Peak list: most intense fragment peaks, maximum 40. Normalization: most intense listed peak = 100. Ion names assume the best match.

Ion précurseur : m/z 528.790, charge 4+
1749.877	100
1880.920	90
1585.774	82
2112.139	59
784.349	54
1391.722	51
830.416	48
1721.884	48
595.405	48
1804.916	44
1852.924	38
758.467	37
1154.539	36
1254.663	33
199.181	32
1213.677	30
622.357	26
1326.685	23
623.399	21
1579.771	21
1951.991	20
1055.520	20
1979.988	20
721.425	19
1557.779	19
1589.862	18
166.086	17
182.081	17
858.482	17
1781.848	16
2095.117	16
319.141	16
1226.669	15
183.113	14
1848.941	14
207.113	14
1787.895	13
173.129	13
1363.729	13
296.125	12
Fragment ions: y2 +YN 296.125, y5 +VKV 622.357, y6 +V 721.425, y7 +H 858.482, y11 1326.685, b6 623.399, b11 1254.663, b12 +H 1391.722, b14 +VV 1589.862, a6 595.405, a11 1226.669, a12 1363.729, precursor 2112.139
Sequence: APRKGIYSFSFHVVKVYN
Probability correct: 0.90
Modified residues: none
Source protein: Cerebellin-2 (CBLN2, Q8IUK8)
Order taken from the database: A1-I6, S8-F11, K15-V16, Y17-N18

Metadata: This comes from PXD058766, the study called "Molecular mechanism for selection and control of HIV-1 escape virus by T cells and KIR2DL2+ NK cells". Species listed for the study: Homo sapiens and Human immunodeficiency virus 1. Experimental condition: strain: CD4.221-C*12:02; material: B lymphoblastoid cells; treatment: HIV-1 NL4-3 PolV472A infection; genotype: virus Pol V472A mutant; time: 3 days post infection; extract: HLA class I peptides (W6/32 immunoprecipitation); fraction: even fraction pool. Was there a digestion step? No, the peptides were measured without protease treatment. The experiment used Q Exactive HF as its mass spectrometer.